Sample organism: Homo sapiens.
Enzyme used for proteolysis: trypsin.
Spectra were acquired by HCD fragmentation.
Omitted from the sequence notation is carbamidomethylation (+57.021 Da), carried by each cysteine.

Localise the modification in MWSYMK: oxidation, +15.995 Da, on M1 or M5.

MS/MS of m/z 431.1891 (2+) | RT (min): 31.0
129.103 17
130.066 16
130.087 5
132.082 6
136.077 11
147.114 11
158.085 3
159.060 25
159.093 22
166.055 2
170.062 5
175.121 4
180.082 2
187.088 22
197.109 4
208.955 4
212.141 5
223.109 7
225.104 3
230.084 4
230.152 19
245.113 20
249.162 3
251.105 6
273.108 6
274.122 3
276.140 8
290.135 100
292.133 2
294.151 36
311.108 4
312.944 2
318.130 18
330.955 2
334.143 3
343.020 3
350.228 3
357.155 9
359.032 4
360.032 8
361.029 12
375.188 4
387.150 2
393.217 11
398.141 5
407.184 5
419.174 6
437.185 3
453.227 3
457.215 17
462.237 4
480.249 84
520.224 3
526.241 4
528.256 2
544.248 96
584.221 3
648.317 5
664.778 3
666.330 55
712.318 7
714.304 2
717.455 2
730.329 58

A fit to y2 at 294.151, y4 at 544.248 and y5 at 730.329 is obtained with M5 and not with M1. The modified site is M5, giving MWSYM[+15.9949]K.

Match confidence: 0.99
Ions assigned:
129.10	y1-H2O
130.09	y1-NH3
136.08	Imm-Y
147.11	y1
159.09	Imm-W
223.11	internal-SY-CO
230.15	y2-CH4SO
251.11	internal-SY
274.12	internal-WS
276.14	y2-H2O
290.14	a2
294.15	y2
311.11	internal-YM[+15.9949]
318.13	b2
357.16	y5-NH3^2+
387.15	b3-H2O
393.22	y3-CH4SO
398.14	internal-SYM[+15.9949]
419.17	internal-WSY-H2O
437.19	internal-WSY
457.22	y3
480.25	y4-CH4SO
526.24	y4-H2O
544.25	y4
584.22	internal-WSYM[+15.9949]
666.33	y5-CH4SO
712.32	y5-H2O
730.33	y5